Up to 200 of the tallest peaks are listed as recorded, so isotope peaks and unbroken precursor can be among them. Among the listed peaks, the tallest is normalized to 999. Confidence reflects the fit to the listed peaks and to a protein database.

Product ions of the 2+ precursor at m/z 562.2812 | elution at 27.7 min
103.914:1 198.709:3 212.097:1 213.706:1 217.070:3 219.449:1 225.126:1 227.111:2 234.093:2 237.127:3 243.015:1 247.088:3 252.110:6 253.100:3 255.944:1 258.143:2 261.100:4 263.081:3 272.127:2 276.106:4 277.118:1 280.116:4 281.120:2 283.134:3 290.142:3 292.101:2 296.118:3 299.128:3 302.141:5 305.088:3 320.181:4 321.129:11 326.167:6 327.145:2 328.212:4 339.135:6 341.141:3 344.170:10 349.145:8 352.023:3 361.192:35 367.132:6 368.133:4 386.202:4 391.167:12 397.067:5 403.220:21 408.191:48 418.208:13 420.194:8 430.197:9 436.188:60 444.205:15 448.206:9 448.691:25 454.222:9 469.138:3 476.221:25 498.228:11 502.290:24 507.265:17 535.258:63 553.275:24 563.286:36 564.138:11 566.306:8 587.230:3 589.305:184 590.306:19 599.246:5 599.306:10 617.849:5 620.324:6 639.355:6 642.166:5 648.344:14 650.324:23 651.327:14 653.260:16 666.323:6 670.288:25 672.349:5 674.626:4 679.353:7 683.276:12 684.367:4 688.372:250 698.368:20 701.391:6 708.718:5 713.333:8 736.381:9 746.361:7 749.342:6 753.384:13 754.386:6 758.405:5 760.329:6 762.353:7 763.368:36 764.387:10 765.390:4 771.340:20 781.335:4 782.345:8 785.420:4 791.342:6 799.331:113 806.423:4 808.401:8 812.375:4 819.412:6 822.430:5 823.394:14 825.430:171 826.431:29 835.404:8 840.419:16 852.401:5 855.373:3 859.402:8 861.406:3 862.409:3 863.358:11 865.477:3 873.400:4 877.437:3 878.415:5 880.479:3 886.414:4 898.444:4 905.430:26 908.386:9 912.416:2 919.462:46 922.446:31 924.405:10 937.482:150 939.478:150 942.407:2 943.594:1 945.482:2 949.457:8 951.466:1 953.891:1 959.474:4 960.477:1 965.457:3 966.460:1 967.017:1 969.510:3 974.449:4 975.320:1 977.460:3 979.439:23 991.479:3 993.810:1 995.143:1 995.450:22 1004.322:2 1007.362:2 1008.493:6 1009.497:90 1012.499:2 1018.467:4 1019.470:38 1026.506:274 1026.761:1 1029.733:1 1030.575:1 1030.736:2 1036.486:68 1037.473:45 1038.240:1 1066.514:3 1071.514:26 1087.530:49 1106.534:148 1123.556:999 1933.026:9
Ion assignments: 361.192 y2 +RW, 476.221 y3 +D, 589.305 y4 +I, 688.372 y5 +V, 825.430 y6 +H, 939.478 y7 +N, 1026.506 y8 +S, 299.128 b3 +PSN, 436.188 b4 +H, 535.258 b5 +V, 648.344 b6 +I, 763.368 b7 +D, 919.462 b8 +R, 344.170 y2-NH3, 808.401 y6-NH3, 922.446 y7-NH3, 1008.493 y8-H2O, 408.191 a4, 507.265 a5, 553.275 p-H2O²⁺, 1123.556 p, 252.110 internal NH, 321.129 internal SNH-H2O, 339.135 internal SNH, 590.306 y4 iso1, 826.431 y6 iso1
Best hit: PSNHVIDRW (0.99)
Mods: none | Calculated monoisotopic mass: 1122.5570 Da | Backbone bonds with an ion: 8 of 8 | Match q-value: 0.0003 | Organism: Homo sapiens | Precursor neutral mass: 1122.548 Da | Stretches of unproven order: none

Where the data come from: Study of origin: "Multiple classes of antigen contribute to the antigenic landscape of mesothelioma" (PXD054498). Species of origin: Homo sapiens. Recorded for this sample: material: pleural effusion cells; clinical group: epithelioid malignant pleural mesothelioma; extract: HLA class I peptides (W6/32 immunoprecipitation). Peptides analyzed as is, no protease digest. The spectra were recorded on Bruker Daltonics timsTOF series.